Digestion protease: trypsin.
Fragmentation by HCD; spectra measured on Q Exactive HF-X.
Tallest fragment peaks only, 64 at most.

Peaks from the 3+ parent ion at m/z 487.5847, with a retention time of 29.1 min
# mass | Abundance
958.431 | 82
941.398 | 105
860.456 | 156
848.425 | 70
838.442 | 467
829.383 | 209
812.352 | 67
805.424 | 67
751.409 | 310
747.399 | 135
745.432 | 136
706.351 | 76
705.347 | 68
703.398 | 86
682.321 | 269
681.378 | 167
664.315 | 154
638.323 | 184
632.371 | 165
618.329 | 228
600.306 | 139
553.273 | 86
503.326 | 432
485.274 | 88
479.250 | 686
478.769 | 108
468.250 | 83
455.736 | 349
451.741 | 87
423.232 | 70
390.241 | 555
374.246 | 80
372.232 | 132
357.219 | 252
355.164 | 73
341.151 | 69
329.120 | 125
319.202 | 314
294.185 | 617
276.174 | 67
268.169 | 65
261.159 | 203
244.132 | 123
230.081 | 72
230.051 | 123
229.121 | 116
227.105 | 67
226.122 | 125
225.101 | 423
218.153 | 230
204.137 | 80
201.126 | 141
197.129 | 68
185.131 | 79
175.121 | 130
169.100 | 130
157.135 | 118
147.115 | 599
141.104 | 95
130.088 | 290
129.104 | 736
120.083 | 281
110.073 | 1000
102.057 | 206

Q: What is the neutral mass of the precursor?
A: Evaluating 3 × (m/z − 1.00728) gives 1459.732 Da.

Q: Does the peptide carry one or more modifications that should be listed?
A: No, there is none to report.

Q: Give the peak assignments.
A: {"102.057": "E immonium", "129.104": "y1-H2O", "130.088": "y1-NH3", "147.115": "y1", "201.126": "y2-NH3", "218.153": "y2", "226.122": "b2-H2O", "227.105": "b2-NH3", "244.132": "b2", "319.202": "y3", "357.219": "b3", "372.232": "y4-H2O", "390.241": "y4", "468.250": "b4-NH3", "485.274": "b4", "503.326": "y5", "600.306": "b5", "632.371": "y6", "747.399": "y7", "812.352": "b7-NH3", "829.383": "b7", "941.398": "b8-NH3", "958.431": "b8"}

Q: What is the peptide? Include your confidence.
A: KDIQDNDELATAK (99%)
Likely interfering peptide: HSIGSAEFK, 2+, precursor 488.26. Ions: b2 225.101, y2 294.185, y3 423.232, y6 638.323, b7 682.321, y7 751.409, y8 838.442